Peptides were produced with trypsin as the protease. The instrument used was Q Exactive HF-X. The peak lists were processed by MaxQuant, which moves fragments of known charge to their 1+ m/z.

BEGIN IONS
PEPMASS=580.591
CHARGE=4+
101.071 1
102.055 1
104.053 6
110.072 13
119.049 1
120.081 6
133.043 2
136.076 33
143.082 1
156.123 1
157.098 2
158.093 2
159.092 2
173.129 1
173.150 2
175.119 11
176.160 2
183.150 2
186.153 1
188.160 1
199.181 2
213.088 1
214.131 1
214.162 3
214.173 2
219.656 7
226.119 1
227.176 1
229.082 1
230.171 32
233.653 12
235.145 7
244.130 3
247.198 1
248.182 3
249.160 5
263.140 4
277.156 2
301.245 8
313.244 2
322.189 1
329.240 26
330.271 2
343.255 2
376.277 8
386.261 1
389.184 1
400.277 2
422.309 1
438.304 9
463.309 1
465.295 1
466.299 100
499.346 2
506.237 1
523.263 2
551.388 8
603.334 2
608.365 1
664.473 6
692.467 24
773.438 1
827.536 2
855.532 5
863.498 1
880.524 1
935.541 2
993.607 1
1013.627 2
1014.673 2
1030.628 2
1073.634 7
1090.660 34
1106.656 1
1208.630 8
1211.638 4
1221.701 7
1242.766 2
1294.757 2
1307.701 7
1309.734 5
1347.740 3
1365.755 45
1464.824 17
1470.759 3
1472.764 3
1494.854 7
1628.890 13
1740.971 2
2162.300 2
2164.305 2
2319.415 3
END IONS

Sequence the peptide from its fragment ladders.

At charge 4+, a precursor m/z of 580.591 gives a neutral mass of 2318.335 Da.

y ladder from the C-terminus, baseline water + proton = 19.018:
y1 175.119: +156.101 = R
y2 322.189: +147.070 = F
y4 523.263: +201.074 = a gap, perhaps N + S
y5 880.524: +357.261 = K(+229.16)
y6 993.607: +113.083 = L/I
y7 1090.660: +97.053 = P
y8 1221.701: +131.041 = M
y10 1365.755: +144.054 = a gap, perhaps G + S
y11 1464.824: +99.069 = V
y13 1740.971: +276.147 = a gap, perhaps L/I + Y
Delta (MH+ - last y): 578.37 = a gap (residues unknown)

b-ion series, N-terminus onward, starting at 1.007 (a proton):
b1 329.240: +328.233 = V with the terminal +229.16
b2 466.299: +137.059 = H
b4 692.467: +226.168 = maybe L/I + L/I
b5 855.532: +163.065 = Y

Given the precursor mass, the b ion at 466.299 and the y ion at 1740.971 break bonds that are 113.08 apart: L/I
Given the precursor mass, the b ion at 692.467 and the y ion at 1740.971 break bonds that are 113.09 apart: L/I

Partial sequence: (+229.16)-VHLLYV[gap 144.054]MPLK(+229.16)[gap 201.074]FR. L = Leu or Ile.

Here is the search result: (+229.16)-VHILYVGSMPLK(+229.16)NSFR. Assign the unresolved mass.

GS weighs 144.053, for the gap of 144.054.
NS weighs 201.075, for the gap of 201.074.
Whole peptide: calculated 2318.334 Da, measured 2318.335.

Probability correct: 99%
Identified fragments: 104.053 = Imm-M, 110.072 = Imm-H, 120.081 = Imm-F, 136.076 = Imm-Y, 157.098 = VG internal, 158.093 = y1-NH3, 175.119 = y1, 199.181 = IL-CO internal, 226.119 = VGS-H2O internal, 227.176 = IL internal, 230.171 = cleaved tag, 233.653 = b2^2, 235.145 = YV-CO internal, 244.130 = VGS internal, 249.160 = LY-CO internal, 263.140 = YV internal, 277.156 = LY internal, 301.245 = a1, 322.189 = y2, 329.240 = b1, 438.304 = a2, 466.299 = b2, 506.237 = y4-NH3, 523.263 = y4, 551.388 = a3, 664.473 = a4, 692.467 = b4, 827.536 = a5, 855.532 = b5, 863.498 = y5-NH3, 880.524 = y5, 993.607 = y6, 1073.634 = y7-NH3, 1090.660 = y7, 1221.701 = y8, 1347.740 = y10-H2O, 1365.755 = y10, 1464.824 = y11, 1740.971 = y13